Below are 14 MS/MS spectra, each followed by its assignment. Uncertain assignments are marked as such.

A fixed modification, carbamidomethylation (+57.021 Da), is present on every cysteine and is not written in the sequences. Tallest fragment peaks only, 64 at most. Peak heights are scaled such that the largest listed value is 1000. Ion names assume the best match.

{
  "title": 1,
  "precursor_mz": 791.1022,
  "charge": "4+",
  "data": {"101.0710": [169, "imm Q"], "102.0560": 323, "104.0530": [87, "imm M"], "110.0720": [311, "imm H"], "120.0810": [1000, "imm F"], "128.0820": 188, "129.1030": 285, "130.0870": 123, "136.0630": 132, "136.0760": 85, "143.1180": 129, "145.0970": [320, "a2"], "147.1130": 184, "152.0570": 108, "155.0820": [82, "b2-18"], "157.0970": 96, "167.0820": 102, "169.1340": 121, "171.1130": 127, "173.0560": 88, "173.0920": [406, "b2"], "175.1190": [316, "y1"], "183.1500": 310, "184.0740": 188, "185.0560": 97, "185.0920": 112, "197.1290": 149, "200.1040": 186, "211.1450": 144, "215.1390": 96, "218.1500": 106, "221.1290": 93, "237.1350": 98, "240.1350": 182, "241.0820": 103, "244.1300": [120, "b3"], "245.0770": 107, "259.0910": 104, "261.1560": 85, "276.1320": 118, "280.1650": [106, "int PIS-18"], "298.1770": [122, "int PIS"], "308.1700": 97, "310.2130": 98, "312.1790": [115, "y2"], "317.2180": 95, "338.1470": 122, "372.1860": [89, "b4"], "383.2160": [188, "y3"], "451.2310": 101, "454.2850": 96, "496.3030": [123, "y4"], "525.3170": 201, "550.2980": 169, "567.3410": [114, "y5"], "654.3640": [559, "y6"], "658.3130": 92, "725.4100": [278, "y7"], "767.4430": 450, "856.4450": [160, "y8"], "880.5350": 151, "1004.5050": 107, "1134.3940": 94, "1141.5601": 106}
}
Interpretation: TAAQFSVS(+79.97)PSTFQS(+79.97)PISSSSFMASALAHR via the M+1 peak 0.30 or TAAQFS(+79.97)VSPSTFQS(+79.97)PISSSSFMASALAHR via the M+1 peak 0.05 or TAAQFS(+79.97)VS(+79.97)PSTFQSPISSSSFMASALAHR via the M+1 peak 0.05
The site of the modification is ambiguous.

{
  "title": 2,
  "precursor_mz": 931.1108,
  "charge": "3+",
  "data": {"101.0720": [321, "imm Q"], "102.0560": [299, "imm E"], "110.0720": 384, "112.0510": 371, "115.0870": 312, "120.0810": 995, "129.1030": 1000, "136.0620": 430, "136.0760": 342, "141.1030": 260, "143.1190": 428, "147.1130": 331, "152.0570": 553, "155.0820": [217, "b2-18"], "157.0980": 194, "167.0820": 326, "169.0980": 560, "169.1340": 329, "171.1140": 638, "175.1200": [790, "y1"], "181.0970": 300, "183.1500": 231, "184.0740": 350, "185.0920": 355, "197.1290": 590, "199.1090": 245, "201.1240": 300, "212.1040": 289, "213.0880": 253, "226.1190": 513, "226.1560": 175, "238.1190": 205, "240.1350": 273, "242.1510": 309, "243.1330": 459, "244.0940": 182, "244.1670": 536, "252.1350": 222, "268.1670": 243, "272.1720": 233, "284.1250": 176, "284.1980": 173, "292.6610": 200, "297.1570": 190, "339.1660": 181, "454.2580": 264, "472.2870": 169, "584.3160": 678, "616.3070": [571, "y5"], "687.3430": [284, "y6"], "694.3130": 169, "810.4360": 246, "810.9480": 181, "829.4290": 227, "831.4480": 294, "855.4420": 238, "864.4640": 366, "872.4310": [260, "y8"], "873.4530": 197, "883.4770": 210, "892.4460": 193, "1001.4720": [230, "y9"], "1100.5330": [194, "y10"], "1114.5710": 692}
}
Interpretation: TATT(+79.97)PM(+15.99)LNPQALNQLVENAAPSQER via the M+1 peak 0.45 or T(+79.97)ATTPM(+15.99)LNPQALNQLVENAAPSQER via the M+1 peak 0.30 or TAT(+79.97)TPM(+15.99)LNPQALNQLVENAAPSQER via the M+1 peak 0.10
The site of the modification is ambiguous.

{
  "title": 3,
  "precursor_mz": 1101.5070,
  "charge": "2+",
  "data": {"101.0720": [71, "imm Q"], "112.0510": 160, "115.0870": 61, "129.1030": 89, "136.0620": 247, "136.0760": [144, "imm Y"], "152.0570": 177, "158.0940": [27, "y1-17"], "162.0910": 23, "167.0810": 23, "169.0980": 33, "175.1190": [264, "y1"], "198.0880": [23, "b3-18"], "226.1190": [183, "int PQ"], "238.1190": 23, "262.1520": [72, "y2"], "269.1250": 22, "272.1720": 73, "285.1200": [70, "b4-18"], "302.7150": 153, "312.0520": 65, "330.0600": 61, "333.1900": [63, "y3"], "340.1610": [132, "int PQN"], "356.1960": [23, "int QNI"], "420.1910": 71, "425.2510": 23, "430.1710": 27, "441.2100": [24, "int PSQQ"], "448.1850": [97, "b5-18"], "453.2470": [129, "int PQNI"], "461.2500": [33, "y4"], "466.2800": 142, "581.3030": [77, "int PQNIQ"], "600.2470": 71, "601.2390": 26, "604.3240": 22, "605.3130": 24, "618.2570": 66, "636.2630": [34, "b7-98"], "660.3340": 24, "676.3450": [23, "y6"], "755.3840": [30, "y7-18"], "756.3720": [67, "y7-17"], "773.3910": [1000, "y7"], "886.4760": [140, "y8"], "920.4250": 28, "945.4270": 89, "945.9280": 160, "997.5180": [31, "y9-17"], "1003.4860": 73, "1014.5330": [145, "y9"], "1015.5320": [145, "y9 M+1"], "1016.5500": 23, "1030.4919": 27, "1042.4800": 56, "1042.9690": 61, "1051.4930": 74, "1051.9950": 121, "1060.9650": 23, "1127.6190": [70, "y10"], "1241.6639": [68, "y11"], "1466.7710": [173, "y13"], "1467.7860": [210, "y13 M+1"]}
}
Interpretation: ASGSYST(+79.97)PQNIQIPSQQASR via the M+2 peak 0.50 or ASGS(+79.97)YSTPQNIQIPSQQASR via the M+2 peak 0.20 or ASGSYS(+79.97)TPQNIQIPSQQASR via the M+2 peak 0.20 or AS(+79.97)GSYSTPQNIQIPSQQASR via the M+2 peak 0.05
The site of the modification is ambiguous.

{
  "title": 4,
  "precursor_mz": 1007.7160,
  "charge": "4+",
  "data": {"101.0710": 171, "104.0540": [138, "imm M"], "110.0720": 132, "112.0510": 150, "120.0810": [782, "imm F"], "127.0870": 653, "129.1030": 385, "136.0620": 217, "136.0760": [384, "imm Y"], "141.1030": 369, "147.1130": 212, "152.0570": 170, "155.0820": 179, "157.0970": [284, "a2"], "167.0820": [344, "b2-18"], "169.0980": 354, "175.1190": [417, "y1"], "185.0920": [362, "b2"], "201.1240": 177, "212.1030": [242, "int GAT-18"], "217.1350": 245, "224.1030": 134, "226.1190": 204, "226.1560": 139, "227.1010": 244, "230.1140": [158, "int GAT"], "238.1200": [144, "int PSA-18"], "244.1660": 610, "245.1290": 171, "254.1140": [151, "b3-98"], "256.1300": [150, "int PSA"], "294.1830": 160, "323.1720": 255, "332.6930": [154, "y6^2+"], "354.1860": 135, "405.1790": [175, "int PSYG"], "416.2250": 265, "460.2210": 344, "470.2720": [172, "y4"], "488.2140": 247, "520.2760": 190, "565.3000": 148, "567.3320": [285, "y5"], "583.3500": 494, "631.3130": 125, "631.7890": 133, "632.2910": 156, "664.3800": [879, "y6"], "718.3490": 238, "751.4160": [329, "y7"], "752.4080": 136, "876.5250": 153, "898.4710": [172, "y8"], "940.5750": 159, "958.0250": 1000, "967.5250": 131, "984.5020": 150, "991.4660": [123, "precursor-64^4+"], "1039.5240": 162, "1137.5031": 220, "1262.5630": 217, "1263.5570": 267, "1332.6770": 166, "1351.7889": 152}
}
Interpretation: SPS(+79.97)VNNLETFGATIPSYGMPSAPVTN(+0.98)GPNM(+15.99)FSPPPPTR via the M+1 peak 0.20 or S(+79.97)PSVNNLETFGATIPSYGMPSAPVTNGPNM(+15.99)FSPPPPTR via the M+2 peak 0.10 or SPS(+79.97)VNNLETFGATIPSYGMPSAPVTNGPNM(+15.99)FSPPPPTR via the M+2 peak 0.10 or SPSVNNLETFGATIPSY(+79.97)GMPSAPVTNGPNM(+15.99)FSPPPPTR via the M+2 peak 0.05

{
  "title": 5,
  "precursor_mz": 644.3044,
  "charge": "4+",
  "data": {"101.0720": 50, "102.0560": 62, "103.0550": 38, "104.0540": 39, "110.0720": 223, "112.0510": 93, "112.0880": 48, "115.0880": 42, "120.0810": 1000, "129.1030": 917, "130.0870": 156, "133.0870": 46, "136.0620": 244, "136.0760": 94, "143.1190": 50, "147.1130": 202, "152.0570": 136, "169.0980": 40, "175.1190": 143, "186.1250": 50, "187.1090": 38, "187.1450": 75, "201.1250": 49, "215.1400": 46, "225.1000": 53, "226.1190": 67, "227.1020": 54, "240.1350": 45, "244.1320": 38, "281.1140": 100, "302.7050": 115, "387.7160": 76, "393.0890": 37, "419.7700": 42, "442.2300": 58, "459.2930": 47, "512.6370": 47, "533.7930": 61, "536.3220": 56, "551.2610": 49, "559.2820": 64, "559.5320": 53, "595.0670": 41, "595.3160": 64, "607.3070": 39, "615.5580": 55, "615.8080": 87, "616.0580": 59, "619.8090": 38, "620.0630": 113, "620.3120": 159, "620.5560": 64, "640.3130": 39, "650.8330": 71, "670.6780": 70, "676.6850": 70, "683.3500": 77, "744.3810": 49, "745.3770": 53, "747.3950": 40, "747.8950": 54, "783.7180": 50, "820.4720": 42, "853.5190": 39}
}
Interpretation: not identified

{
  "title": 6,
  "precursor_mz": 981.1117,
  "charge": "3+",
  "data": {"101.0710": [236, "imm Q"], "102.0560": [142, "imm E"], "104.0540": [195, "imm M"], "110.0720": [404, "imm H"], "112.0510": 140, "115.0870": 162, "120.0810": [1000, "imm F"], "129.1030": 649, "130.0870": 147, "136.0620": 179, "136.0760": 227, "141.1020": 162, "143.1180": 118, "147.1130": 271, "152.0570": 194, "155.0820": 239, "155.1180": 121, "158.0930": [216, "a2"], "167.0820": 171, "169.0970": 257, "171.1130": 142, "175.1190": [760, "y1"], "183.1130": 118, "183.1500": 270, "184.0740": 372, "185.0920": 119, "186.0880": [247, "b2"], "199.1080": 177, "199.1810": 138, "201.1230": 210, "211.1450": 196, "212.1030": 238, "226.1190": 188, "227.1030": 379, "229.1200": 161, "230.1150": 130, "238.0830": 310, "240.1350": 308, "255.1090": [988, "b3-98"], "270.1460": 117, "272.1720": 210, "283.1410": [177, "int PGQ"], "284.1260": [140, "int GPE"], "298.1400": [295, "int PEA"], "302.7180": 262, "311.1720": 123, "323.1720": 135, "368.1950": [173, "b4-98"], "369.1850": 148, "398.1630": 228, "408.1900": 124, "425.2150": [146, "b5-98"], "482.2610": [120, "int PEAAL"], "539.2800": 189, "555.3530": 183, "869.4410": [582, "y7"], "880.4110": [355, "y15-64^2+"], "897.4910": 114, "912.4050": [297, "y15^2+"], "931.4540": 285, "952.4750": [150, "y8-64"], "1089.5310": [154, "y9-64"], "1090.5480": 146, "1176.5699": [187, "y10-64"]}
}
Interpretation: NAS(+79.97)LGPEAALLPGQDWSHM(+15.99)PQFQGHR via the M+1 peak 0.85

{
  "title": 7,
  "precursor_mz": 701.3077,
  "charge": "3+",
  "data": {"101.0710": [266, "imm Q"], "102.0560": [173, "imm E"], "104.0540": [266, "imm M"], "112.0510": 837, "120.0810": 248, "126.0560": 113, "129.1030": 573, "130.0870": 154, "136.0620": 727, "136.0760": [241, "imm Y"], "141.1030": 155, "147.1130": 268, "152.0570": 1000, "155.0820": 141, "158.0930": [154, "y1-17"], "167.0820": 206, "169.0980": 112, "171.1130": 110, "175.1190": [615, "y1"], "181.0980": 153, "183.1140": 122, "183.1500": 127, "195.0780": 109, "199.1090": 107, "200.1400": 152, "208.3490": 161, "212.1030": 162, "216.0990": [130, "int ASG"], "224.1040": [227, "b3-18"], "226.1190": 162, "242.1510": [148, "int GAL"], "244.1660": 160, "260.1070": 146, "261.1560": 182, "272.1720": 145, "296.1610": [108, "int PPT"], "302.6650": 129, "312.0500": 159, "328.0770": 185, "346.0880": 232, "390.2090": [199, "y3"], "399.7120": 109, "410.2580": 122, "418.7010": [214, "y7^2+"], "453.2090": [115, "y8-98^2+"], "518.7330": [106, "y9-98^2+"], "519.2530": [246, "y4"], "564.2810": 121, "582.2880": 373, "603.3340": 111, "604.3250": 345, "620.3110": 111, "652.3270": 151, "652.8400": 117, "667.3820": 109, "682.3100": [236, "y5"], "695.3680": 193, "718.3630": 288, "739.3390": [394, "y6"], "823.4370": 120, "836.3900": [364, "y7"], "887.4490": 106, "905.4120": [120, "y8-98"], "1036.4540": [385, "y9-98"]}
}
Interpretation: GSPPTASGALQMS(+79.97)PGYENTR via the M+1 peak 0.90

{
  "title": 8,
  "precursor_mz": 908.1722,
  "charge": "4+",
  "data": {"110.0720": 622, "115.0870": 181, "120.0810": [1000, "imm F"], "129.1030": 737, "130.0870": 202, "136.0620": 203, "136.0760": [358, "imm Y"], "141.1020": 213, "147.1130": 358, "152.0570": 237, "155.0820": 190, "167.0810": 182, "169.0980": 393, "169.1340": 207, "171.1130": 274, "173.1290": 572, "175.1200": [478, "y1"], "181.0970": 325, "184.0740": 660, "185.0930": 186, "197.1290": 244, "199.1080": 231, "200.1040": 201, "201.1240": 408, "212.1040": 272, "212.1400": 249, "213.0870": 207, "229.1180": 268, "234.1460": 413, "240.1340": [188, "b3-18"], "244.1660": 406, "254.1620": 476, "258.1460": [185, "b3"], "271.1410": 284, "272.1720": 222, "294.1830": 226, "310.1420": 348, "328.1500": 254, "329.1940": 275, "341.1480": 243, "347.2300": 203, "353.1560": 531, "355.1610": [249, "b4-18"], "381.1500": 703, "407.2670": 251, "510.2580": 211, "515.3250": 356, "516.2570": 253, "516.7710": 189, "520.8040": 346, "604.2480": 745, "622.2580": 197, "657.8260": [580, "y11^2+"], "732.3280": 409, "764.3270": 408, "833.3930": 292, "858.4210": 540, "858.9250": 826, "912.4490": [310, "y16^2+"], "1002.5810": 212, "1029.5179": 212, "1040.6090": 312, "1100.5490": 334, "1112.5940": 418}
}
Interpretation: GSIDY(+79.97)AAFNPNPDFSKPPLSDPADMPMNINRR via the M+2 peak 0.30 or GSIDYAAFNPNPDFS(+79.97)KPPLSDPADMPMNINRR via the M+2 peak 0.15 or GS(+79.97)IDYAAFNPNPDFSKPPLSDPADMPMNINRR via the M+2 peak 0.10
The site of the modification is ambiguous.

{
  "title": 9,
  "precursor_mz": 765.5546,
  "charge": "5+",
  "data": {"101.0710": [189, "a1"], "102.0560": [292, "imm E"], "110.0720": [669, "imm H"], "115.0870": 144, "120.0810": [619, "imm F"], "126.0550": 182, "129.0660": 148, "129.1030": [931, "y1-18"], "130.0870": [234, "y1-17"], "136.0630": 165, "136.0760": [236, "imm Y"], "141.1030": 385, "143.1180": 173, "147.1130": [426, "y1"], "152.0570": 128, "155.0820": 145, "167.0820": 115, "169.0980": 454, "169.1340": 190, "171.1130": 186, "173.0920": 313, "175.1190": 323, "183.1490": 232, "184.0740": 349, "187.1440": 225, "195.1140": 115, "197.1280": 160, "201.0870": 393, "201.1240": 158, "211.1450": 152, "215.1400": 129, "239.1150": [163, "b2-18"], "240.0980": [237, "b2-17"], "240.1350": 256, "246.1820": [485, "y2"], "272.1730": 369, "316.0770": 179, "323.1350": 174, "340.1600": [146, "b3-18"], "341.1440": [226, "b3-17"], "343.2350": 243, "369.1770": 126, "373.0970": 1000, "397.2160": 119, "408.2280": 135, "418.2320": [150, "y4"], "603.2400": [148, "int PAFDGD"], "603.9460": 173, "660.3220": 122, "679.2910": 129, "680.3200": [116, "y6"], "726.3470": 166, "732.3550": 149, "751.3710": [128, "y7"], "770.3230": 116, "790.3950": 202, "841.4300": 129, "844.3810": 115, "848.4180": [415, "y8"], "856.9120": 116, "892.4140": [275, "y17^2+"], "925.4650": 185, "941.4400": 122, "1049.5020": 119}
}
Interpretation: QQTIAAAEYQRPHS(+79.97)PSPPPPDTETTGHPAFDGDVK via the M+1 peak 0.20 or QQTIAAAEYQRPHSPS(+79.97)PPPPDTETTGHPAFDGDVK via the M+1 peak 0.20 or QQTIAAAEY(+79.97)QRPHSPSPPPPDTETTGHPAFDGDVK via the M+1 peak 0.15
The site of the modification is ambiguous.

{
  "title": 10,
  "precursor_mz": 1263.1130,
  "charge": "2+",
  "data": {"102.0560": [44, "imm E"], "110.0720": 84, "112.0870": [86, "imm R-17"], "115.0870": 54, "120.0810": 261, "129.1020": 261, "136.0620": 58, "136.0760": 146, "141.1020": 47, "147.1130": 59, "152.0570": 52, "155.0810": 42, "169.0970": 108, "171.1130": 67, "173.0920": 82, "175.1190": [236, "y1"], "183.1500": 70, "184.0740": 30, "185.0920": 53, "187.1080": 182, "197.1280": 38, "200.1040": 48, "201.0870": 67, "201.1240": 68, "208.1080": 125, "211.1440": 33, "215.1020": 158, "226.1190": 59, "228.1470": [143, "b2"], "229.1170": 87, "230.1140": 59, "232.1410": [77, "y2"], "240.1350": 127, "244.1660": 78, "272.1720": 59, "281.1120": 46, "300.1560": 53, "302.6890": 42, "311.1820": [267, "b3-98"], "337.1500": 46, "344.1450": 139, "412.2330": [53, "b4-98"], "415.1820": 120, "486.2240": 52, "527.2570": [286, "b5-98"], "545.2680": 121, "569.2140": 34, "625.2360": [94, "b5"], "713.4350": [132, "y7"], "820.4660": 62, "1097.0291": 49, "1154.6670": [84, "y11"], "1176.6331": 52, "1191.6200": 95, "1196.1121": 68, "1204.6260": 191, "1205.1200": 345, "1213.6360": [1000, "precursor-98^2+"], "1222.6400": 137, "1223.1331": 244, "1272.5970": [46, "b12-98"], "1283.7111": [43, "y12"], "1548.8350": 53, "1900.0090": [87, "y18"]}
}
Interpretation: RAT(+79.97)TDAAMTLEEGQQKPTGILGR via the M+1 peak 0.60 or RATT(+79.97)DAAMTLEEGQQKPTGILGR via the M+1 peak 0.25
The site of the modification is ambiguous.

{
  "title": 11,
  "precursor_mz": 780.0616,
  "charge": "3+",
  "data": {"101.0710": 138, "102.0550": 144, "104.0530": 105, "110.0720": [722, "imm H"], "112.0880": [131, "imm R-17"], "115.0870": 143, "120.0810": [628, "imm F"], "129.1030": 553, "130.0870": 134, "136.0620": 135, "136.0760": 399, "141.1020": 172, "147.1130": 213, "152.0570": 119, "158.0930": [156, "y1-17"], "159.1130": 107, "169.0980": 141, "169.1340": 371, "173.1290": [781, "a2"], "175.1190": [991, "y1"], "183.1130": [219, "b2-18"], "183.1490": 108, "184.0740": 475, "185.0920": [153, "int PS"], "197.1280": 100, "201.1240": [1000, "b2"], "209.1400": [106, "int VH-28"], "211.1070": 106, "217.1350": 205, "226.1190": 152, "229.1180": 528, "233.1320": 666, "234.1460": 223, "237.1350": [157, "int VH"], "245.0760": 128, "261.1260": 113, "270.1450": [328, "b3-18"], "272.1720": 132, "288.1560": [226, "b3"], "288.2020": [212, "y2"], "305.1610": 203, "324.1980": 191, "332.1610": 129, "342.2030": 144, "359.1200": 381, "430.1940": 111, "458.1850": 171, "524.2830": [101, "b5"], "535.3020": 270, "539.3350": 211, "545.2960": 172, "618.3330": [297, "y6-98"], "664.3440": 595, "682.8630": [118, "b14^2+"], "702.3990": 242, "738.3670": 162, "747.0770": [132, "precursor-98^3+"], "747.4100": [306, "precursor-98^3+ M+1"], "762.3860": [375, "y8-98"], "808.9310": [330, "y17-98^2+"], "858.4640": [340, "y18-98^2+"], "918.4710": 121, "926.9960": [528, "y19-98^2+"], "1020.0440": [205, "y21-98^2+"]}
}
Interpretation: SLSVHVTRPSVGSGIGSGFGS(+79.97)IR via the M+1 peak 0.75 or SLSVHVTRPSVGSGIGS(+79.97)GFGSIR via the M+1 peak 0.15
The site of the modification is ambiguous.

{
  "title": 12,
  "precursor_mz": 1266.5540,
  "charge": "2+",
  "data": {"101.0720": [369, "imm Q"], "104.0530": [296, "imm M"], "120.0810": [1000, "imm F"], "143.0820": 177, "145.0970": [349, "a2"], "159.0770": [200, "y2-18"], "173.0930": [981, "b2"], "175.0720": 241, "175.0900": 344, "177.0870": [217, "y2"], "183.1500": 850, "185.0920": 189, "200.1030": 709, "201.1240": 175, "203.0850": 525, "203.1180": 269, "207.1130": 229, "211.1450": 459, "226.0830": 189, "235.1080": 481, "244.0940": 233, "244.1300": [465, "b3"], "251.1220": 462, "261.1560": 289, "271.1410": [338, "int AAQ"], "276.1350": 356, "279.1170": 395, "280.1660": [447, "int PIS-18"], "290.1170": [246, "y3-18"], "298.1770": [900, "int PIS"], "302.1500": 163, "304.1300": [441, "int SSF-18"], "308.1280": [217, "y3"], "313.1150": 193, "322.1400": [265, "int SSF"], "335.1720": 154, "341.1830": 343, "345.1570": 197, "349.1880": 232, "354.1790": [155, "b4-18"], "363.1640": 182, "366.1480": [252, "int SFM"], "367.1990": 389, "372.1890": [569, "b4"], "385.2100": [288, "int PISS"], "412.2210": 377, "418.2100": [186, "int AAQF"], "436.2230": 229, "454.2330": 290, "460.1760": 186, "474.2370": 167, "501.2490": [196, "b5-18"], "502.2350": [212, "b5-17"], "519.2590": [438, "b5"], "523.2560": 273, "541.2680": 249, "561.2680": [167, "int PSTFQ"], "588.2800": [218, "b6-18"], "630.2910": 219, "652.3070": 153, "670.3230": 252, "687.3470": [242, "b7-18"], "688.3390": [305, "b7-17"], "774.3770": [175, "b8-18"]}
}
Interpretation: TAAQFSVSPSTFQS(+79.97)PISSSSFMAS 0.35 or TAAQFSVSPSTFQSPISS(+79.97)SSFMAS 0.15 or TAAQFSVSPSTFQSPIS(+79.97)SSSFMAS 0.10 or TAAQFSVSPSTFQSPISSS(+79.97)SFMAS 0.10
The site of the modification is ambiguous.

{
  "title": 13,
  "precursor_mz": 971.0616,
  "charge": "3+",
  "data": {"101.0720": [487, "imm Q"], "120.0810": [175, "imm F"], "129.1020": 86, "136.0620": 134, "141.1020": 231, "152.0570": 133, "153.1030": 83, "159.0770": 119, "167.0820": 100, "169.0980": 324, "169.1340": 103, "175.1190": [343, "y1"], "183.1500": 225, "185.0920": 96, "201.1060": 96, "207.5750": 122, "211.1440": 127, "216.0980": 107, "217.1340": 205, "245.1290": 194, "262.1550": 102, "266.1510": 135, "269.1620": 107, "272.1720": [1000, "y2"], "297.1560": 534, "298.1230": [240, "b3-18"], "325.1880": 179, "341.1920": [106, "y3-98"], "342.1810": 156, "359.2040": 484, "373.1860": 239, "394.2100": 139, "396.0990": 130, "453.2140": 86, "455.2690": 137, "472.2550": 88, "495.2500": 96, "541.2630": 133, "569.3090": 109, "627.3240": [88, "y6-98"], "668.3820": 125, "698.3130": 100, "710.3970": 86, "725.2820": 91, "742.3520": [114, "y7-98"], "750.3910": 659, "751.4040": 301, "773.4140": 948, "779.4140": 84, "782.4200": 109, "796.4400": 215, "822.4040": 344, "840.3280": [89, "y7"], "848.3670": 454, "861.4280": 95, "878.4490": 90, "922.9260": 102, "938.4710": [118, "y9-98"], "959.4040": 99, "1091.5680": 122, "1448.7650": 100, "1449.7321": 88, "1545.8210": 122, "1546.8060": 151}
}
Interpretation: MSPLNTDSSPFQSSPMS(+79.97)PVDNATS(+79.97)PR via the M+1 peak 0.25 or MSPLNTDSSPFQSS(+79.97)PMSPVDNATS(+79.97)PR via the M+1 peak 0.10 or MS(+79.97)PLNTDSSPFQSSPMSPVDNATS(+79.97)PR via the M+1 peak 0.05
The site of the modification is ambiguous.

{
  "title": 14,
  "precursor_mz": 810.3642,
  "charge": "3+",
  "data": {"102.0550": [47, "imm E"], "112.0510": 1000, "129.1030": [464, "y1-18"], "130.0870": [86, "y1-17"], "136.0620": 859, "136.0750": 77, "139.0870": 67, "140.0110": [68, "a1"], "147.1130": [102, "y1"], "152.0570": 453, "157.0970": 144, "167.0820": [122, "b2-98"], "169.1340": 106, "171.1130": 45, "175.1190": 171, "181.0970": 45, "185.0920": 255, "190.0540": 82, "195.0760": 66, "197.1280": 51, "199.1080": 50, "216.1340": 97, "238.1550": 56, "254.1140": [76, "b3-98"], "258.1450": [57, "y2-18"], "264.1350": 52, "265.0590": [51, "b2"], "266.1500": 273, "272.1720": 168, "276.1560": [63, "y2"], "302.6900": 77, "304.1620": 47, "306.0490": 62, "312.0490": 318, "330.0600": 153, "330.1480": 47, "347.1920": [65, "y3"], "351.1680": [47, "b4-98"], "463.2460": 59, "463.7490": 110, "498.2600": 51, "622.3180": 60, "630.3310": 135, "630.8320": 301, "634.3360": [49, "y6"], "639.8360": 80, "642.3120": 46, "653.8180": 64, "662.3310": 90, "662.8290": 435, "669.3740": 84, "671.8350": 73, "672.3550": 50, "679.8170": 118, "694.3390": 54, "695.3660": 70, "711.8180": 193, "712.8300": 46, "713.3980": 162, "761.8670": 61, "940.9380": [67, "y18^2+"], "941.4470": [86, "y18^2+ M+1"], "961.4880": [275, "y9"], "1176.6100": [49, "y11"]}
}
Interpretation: S(+79.97)PSPVSSTDNEASKPTESSLAEK via the M+1 peak 0.55 or SPS(+79.97)PVSSTDNEASKPTESSLAEK via the M+1 peak 0.35
The site of the modification is ambiguous.

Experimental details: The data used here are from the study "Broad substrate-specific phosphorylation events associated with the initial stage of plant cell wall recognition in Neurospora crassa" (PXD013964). The specimen is from Neurospora crassa. The digest was prepared with trypsin. The data come from Q Exactive.